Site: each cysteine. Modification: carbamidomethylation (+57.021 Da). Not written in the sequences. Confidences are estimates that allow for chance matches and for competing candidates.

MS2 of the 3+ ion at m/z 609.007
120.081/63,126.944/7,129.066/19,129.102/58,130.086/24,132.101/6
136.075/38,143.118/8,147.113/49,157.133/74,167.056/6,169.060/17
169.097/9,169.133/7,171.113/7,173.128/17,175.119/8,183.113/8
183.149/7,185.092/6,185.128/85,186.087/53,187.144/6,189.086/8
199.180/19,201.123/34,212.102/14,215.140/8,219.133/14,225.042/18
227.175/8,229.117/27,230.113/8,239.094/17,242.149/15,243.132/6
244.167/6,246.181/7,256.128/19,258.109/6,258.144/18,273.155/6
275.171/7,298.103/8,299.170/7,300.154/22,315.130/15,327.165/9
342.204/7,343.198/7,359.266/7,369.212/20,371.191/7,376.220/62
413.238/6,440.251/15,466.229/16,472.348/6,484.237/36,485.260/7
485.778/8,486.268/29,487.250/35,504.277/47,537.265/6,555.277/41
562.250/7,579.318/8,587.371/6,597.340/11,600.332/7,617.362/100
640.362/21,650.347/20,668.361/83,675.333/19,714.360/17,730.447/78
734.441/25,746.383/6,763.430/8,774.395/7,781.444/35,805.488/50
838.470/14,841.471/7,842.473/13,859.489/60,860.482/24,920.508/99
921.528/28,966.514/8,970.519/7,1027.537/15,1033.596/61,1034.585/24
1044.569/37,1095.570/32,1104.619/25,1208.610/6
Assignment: APSALDLLGQELLQTQK [98%]
Formula: C80H137N21O27
Calculated mass: 1823.9993 Da
Bonds covered: 15 of 16
Precursor neutral mass: 1823.999 Da
Stretches of unproven order: A1-P2
Assigned peaks: y1-H2O (129.102); y1-NH3 (130.086); y1 (147.113); b2 (169.097); b3 (256.128); y2-NH3 (258.144); y2 (275.171); a4 (299.170); int ALD (300.154); int GQE (315.130); b4 (327.165); int LDL (342.204); int LQT (343.198); int PSAL (369.212); int QEL (371.191); y3 (376.220); b5 (440.251); int PSALD (484.237); y4-H2O (486.268); y4-NH3 (487.250); y4 (504.277); b6-H2O (537.265); b6 (555.277); y5-NH3 (600.332); y5 (617.362); a7 (640.362); b7-H2O (650.347); b7 (668.361); y6 (730.447); b8-H2O (763.430); b8 (781.444); b9 (838.470); y7-H2O (841.471); y7-NH3 (842.473); y7 (859.489); b10 (966.514); y8-NH3 (970.519); y9-NH3 (1027.537); y9 (1044.569); b11 (1095.570)
Probable second peptide in the scan: LAIDAFDILVK, 2+, precursor 609.36. Ions: b2 (185.128); y2 (246.181); y3 (359.266); b4 (413.238); y4 (472.348); y6 (734.441); y8 (920.508); y9 (1033.596)

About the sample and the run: Digestion was done with trypsin. How were the ions fragmented? By HCD.